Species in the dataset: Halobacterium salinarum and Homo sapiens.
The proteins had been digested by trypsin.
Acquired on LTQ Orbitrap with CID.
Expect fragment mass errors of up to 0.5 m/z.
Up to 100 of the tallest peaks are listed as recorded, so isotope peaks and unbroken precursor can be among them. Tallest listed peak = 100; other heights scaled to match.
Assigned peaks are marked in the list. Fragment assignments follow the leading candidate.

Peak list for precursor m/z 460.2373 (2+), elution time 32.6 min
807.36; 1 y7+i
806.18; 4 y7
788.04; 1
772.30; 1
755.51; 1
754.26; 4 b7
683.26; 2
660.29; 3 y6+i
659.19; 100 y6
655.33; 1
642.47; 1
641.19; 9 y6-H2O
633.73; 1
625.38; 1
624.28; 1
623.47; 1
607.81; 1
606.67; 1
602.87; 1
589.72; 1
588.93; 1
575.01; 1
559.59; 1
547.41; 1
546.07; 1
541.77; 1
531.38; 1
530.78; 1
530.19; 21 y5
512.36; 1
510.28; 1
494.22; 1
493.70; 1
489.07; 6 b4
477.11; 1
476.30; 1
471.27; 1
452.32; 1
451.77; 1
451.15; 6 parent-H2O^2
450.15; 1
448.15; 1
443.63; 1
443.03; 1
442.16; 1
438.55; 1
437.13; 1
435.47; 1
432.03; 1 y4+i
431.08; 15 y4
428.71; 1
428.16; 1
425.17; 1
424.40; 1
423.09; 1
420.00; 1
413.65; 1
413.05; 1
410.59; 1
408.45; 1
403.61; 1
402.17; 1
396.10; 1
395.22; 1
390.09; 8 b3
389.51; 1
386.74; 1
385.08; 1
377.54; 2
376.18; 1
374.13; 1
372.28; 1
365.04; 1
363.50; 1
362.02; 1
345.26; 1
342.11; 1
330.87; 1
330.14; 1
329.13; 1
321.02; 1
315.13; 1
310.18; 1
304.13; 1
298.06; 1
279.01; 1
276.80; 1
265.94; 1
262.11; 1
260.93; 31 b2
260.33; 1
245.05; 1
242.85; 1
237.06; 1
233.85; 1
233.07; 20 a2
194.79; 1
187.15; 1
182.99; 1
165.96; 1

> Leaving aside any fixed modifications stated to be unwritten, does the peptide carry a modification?
No modifications to list.

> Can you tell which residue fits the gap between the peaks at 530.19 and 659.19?
The peaks are 129.00 apart, matching glutamate (E) with residue mass 129.04.

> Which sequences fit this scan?
LFEVGHAF 0.99

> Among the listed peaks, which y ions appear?
y4, y5, y6 and y7.

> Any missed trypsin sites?
It has none.